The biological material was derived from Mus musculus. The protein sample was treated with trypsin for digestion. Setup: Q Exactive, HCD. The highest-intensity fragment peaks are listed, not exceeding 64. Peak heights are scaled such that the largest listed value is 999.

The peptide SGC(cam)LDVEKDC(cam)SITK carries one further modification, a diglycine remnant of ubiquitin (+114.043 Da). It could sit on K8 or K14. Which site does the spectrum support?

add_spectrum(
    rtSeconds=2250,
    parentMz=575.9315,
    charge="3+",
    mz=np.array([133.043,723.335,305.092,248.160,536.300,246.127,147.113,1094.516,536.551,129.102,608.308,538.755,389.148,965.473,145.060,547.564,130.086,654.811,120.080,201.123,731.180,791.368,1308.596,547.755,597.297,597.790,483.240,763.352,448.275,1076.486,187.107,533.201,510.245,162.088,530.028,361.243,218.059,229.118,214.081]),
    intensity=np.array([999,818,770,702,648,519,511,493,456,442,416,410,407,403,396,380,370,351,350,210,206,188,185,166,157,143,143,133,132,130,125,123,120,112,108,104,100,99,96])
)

Modification site K8, peptide SGC(cam)LDVEK(gg)DC(cam)SITK. The ions y1 at 147.113, y2 at 248.160 and y6 at 723.335 fit K8 and not K14.

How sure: 99%
Marked peaks: y1-H2O (129.102), y1-NH3 (130.086), imm C(cam) (133.043), b2 (145.060), y1 (147.113), internal-SI (201.123), internal-GC(cam) (218.059), internal-LD (229.118), y2 (248.160), b3 (305.092), y3 (361.243), internal-C(cam)LD (389.148), y4 (448.275), y7^2 (483.240), b5 (533.201), y8-H2O^2 (538.755), y8^2 (547.755), y9^2 (597.297), y5 (608.308), y10^2 (654.811), y6 (723.335), y12^2 (791.368), y7 (965.473), y8 (1094.516), y10 (1308.596)